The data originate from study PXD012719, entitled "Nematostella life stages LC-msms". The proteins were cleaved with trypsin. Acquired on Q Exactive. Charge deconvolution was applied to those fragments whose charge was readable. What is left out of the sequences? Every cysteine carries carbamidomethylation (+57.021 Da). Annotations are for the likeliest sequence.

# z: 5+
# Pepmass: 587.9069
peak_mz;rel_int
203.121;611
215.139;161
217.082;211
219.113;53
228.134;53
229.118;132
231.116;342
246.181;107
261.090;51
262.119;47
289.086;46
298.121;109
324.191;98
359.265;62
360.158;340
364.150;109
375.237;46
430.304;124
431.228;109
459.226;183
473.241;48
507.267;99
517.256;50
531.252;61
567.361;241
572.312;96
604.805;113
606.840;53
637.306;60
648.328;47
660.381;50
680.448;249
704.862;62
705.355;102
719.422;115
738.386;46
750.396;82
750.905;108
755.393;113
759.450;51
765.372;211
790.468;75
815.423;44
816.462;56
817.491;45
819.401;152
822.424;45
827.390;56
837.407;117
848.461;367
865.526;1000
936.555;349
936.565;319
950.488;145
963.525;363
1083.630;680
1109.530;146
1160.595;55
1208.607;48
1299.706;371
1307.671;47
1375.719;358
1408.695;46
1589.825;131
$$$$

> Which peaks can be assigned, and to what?
203.121 (a2), 217.082 (SE internal), 219.113 (FA internal), 229.118 (VE internal), 231.116 (b2), 246.181 (y2), 359.265 (y3), 360.158 (b3), 364.150 (SEF internal), 430.304 (y4), 459.226 (b4), 567.361 (y5), 572.312 (b5), 604.805 (b11(2+)), 606.840 (y11(2+)), 680.448 (y6), 704.862 (b13(2+)), 755.393 (y14-H2O(2+)), 865.526 (y8), 936.565 (y9), 1083.630 (y10), 1109.530 (b10), 1208.607 (b11), 1299.706 (y12), 1307.671 (b12)

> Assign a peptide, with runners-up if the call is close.
MVEVLAEEAHVVTPMSEFAGQIHAIVK
Assignment confidence: almost certain, 99%

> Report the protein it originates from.
Vitellogenin (NEMVEDRAFT_v1g205229, A7S177), residues 308 to 334.

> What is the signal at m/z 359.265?
m/z 359.265 is y3: the last 3 residues (IVK), charge 1+.

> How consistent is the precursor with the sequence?
The calculated m/z is 587.9069, so the error is -0.1 ppm.